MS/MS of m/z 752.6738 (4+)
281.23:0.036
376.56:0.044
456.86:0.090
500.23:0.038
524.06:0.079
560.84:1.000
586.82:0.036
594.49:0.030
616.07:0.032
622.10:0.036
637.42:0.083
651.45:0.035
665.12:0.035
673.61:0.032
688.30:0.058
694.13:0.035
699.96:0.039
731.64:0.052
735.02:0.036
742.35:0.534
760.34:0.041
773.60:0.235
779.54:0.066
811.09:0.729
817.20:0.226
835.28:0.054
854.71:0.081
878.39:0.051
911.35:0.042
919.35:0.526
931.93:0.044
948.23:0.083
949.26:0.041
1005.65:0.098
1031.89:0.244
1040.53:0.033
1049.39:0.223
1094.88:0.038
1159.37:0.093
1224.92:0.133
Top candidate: [+229.1629]-EAVQK[+229.1629]EEPIPQEPQWSLPSK[+229.1629] (prob. 90%)
Modifications: a TMT 6/10/11-plex tag on the N-terminus, a TMT 6/10/11-plex tag on K5 and a TMT 6/10/11-plex tag on K20; Theoretical neutral mass: 3006.6635 Da; Mass error: +0.9 ppm; Organism: Homo sapiens; Neutral mass: 3006.666 Da; Order not fixed by the main ion series: E1-I9, P10-Q11, P13-Q14, P18-K20
Peak identities:
673.61,y4
760.34,y5
742.35,b9²⁺
854.71,b11²⁺
919.35,b12²⁺
1031.89,b14²⁺
1224.92,b17²⁺
811.09,y12-H2O²⁺
1159.37,b16-H2O²⁺

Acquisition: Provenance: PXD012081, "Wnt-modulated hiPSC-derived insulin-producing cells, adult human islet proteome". The origin of the sample is Homo sapiens. The sample: run type: fraction series; material: hiPSC-derived pancreatic endocrine cells and adult pancreatic islets (mixed in TMT pool); extract: basic pH reversed-phase peptide fraction. Digestion was done with trypsin. Spectra were acquired by CID fragmentation; the instrument was Orbitrap Fusion. MS2 resolution: low (0.5 m/z tolerance).